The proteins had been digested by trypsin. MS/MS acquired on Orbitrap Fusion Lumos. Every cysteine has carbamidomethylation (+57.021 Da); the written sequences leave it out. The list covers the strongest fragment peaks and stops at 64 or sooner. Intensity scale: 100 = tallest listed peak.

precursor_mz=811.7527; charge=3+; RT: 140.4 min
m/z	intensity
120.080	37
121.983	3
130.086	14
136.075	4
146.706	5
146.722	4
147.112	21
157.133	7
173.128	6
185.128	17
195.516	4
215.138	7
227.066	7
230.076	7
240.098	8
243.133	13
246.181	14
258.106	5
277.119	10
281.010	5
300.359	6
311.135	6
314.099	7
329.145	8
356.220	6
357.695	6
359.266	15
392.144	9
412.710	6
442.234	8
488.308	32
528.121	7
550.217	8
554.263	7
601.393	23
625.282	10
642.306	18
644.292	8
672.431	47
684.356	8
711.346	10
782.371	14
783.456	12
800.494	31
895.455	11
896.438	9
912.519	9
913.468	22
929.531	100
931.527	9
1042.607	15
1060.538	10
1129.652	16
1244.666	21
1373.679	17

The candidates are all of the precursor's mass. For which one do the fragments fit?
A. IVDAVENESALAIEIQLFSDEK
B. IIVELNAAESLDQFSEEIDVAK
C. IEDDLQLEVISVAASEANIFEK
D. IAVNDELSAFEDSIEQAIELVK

The answer is D. The counts of b and y ions that match are 2 for A, 1 for B, 2 for C and 15 for D.

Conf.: 99%
Fragment annotation:
120.08: imm(F)
130.09: y1-NH3
147.11: y1
157.13: a2
185.13: b2
215.14: int(EL-CO)
230.08: int(ND)
243.13: int(EL)
246.18: y2
277.12: int(FE)
329.15: int(VND)
356.22: int(IEL)
359.27: y3
392.14: int(FED)
488.31: y4
601.39: y5
625.28: b6-NH3
642.31: b6
672.43: y6
783.46: y7-NH3
800.49: y7
895.46: b9-H2O
896.44: b9-NH3
912.52: y8-NH3
913.47: b9
929.53: y8
1042.61: y9
1060.54: b10
1129.65: y10
1244.67: y11